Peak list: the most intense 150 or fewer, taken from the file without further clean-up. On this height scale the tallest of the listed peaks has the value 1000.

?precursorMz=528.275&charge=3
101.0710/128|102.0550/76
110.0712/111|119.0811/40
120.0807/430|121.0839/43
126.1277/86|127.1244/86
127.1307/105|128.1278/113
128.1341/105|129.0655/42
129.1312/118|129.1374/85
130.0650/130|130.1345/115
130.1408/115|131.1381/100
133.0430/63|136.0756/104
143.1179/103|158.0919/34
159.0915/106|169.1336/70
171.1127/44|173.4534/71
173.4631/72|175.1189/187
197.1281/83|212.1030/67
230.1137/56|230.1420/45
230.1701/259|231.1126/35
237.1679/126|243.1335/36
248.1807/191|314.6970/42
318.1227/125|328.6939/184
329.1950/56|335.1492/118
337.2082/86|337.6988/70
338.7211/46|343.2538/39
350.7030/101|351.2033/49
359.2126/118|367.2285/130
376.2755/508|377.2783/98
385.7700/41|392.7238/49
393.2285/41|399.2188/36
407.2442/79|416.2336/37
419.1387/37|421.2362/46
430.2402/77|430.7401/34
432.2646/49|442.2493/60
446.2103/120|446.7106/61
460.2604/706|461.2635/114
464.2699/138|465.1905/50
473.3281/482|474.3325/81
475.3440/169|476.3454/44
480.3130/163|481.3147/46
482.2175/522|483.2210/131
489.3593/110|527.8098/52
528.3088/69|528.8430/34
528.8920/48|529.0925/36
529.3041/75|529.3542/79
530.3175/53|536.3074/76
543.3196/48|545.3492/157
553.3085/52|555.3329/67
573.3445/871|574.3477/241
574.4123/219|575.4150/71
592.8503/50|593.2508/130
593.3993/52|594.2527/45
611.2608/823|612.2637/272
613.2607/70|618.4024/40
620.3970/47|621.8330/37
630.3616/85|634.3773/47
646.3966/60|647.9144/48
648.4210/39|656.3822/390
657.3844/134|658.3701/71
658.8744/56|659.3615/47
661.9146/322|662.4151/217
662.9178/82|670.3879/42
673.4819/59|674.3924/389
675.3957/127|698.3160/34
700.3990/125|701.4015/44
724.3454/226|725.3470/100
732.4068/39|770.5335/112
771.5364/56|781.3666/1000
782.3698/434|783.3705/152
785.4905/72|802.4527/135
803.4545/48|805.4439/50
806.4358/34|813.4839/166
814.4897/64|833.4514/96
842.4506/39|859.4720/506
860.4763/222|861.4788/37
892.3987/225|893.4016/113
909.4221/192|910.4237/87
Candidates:
- (+229.16)-ETLTQGLEFC(+57.02)R	0.99
Mods: a TMT 6/10/11-plex tag on the N-terminus and carbamidomethylation on C10 | Formula: C65[13C]4H112N17[15N]O22S | Share of listed intensity explained: 61% | Cleavages seen: 10 of 10 | Species: Homo sapiens
Ions assigned: 175.1189 [y1] | 335.1492 [y2] | 482.2175 [y3] | 611.2608 [y4] | 724.3454 [y5] | 781.3666 [y6] | 909.4221 [y7] | 359.2126 [b1] | 460.2604 [b2] | 573.3445 [b3] | 674.3924 [b4] | 802.4527 [b5] | 859.4720 [b6] | 158.0919 [y1-NH3] | 318.1227 [y2-NH3] | 465.1905 [y3-NH3] | 593.2508 [y4-H2O] | 892.3987 [y7-NH3] | 446.2103 [y7-H2O^2] | 442.2493 [b2-H2O] | 555.3329 [b3-H2O] | 656.3822 [b4-H2O] | 842.4506 [b6-NH3] | 432.2646 [a2] | 545.3492 [a3] | 646.3966 [a4] | 143.1179 [int GL-CO] | 171.1127 [int GL] | 212.1030 [int TQ-H2O] | 230.1137 [int TQ] | 243.1335 [int LE] | 101.0710 [Q immonium] | 102.0550 [E immonium] | 120.0807 [F immonium] | 133.0430 [C(cam) immonium] | 230.1701 [whole tag] | 126.1277 [tag reporter] | 127.1244 [tag reporter] | 127.1307 [tag reporter] | 128.1278 [tag reporter] | 128.1341 [tag reporter] | 129.1312 [tag reporter] | 129.1374 [tag reporter] | 130.1345 [tag reporter] | 130.1408 [tag reporter] | 131.1381 [tag reporter] | 121.0839 [F immonium M+1] | 446.7106 [y7-H2O^2 M+1] | 461.2635 [b2 M+1] | 483.2210 [y3 M+1] | 574.3477 [b3 M+1] | 594.2527 [y4-H2O M+1] | 612.2637 [y4 M+1] | 657.3844 [b4-H2O M+1] | 675.3957 [b4 M+1] | 725.3470 [y5 M+1] | 782.3698 [y6 M+1] | 783.3705 [y6 M+2] | 803.4545 [b5 M+1] | 860.4763 [b6 M+1] | 861.4788 [b6 M+2] | 893.4016 [y7-NH3 M+1] | 910.4237 [y7 M+1]
Likely interfering peptide: (+229.16)-LHYGLPVVVK(+229.16) (3+), giving 376.2755 [y1] | 475.3440 [y2] | 480.3130 [b2] | 574.4123 [y3] | 673.4819 [y4] | 700.3990 [b4] | 770.5335 [y5] | 813.4839 [b5]

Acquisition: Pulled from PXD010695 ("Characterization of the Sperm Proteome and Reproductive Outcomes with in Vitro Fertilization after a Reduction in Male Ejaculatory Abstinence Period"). organism=Homo sapiens. Experimental condition: material: sperm from semen; clinical group: normal. Digestion protease: trypsin. The measurements used Orbitrap Fusion as the mass spectrometer and HCD for fragmentation.